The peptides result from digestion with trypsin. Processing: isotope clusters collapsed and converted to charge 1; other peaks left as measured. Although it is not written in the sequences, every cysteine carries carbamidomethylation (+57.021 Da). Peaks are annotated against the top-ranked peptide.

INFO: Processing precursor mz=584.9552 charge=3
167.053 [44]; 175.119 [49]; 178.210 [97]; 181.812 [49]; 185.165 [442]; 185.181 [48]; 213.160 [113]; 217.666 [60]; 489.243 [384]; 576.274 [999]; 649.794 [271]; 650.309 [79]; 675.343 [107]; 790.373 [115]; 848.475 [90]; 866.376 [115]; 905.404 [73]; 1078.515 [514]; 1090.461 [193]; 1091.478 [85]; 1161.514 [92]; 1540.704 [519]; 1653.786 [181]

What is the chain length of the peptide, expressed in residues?
Number of residues: 17.

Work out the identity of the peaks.
| m/z | ion |
|---|---|
| 175.119 | y1 +R |
| 489.243 | y5 |
| 576.274 | y6 +S |
| 675.343 | y7 +V |
| 790.373 | y8 +D |
| 905.404 | y9 +N[+0.9840] |
| 1161.514 | y12 +AGQ |
| 649.794 | y13^2 +H |
| 1540.704 | y15 +LE |
| 1653.786 | y16 +L |
| 213.160 | b2 +VL |
| 1078.515 | b10 |
| 185.165 | a2 |

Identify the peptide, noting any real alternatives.
VLLEHAGQN[+0.9840]DVSGAEGR
Conf.: confident

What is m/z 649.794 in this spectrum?
The ion observed at m/z 649.794 is y13^2. It represents the last 13 residues (HAGQNDVSGAEGR), charge 2+.

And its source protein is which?
Protein bicaudal D isoform X1 (LOC113503376, A0A7E5WK65, Trichoplusia ni), residues 504 to 520.

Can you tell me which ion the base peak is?
The peak at m/z 576.274 is the ion y6, which here means the last 6 residues (SGAEGR), charge 1+.

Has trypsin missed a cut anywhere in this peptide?
Zero missed sites.